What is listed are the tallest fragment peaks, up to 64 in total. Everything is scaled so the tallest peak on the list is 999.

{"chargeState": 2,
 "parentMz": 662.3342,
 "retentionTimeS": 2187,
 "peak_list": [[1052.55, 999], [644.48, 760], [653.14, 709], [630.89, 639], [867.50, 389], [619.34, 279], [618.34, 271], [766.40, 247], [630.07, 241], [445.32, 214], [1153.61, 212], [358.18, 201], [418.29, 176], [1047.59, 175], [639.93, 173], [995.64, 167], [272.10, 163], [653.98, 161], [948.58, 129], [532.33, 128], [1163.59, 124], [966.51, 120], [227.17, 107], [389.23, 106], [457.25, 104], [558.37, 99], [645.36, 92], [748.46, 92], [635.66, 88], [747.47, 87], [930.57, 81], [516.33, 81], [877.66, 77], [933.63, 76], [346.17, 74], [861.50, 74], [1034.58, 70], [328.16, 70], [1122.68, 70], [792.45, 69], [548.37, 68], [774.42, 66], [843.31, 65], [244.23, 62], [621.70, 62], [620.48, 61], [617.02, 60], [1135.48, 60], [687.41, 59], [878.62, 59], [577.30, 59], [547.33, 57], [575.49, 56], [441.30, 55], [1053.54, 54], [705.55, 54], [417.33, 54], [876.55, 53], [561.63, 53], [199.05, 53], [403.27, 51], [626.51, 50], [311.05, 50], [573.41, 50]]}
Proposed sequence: (cam)-LTGQTFSSSPNK
Estimated confidence: 80%
Precursor neutral mass: 1322.654 Da
Explained peaks:
- b2, 272.10
- y3, 358.18
- y4, 445.32
- b4, 457.25
- y5, 532.33
- b5, 558.37
- y11++, 577.30
- y6, 619.34
- y6 isotope, 620.48
- prec-H2O++, 653.14
- b6-H2O, 687.41
- b6, 705.55
- y7-H2O, 748.46
- y7, 766.40
- b7-H2O, 774.42
- b7, 792.45
- b8-H2O, 861.50
- y8, 867.50
- b9-H2O, 948.58
- b9, 966.51
- y9, 995.64
- y10-H2O, 1034.58
- y10, 1052.55
- y10 isotope, 1053.54
- y11, 1153.61

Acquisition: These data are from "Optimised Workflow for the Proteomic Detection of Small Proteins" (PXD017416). The sample derives from Bacillus subtilis subsp. subtilis str. 168. Sample details: strain: 168 trp+; material: cells; extract: trypsin digest; method: LTQ Orbitrap Elite, CID. Proteolytic enzyme: trypsin. MS/MS fragmentation: CID. Fragment tolerance: 0.5 m/z.